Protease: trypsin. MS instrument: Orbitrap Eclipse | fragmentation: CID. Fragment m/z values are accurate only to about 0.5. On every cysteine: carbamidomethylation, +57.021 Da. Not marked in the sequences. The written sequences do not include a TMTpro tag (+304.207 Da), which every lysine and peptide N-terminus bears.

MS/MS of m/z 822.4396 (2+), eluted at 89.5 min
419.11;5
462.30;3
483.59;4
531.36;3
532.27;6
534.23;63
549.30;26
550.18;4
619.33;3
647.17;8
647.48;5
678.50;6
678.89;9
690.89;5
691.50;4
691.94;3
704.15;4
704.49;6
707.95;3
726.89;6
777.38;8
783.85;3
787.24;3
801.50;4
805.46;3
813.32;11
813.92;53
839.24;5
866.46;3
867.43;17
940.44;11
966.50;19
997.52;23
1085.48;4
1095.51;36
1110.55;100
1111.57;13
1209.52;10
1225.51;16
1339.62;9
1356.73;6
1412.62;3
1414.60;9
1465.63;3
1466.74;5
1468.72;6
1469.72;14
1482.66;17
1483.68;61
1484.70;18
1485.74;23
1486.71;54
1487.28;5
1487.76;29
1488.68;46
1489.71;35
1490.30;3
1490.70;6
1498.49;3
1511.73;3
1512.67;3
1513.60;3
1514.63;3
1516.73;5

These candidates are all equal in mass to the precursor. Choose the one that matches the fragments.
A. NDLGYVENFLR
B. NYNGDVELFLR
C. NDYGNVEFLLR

Choice A, NDLGYVENFLR.

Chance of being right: 99%
Fragment matches:
m/z 419.11: b1
m/z 531.36: y4-H2O
m/z 532.27: y4-NH3
m/z 534.23: b2
m/z 549.30: y4
m/z 550.18: y4+i
m/z 619.33: a3
m/z 704.49: b4
m/z 777.38: y6
m/z 813.32: prec-H2O^2
m/z 867.43: b5
m/z 940.44: y7
m/z 966.50: b6
m/z 997.52: y8
m/z 1095.51: b7
m/z 1110.55: y9
m/z 1111.57: y9+i
m/z 1209.52: b8
m/z 1225.51: y10
m/z 1339.62: b9-NH3
m/z 1356.73: b9
m/z 1469.72: b10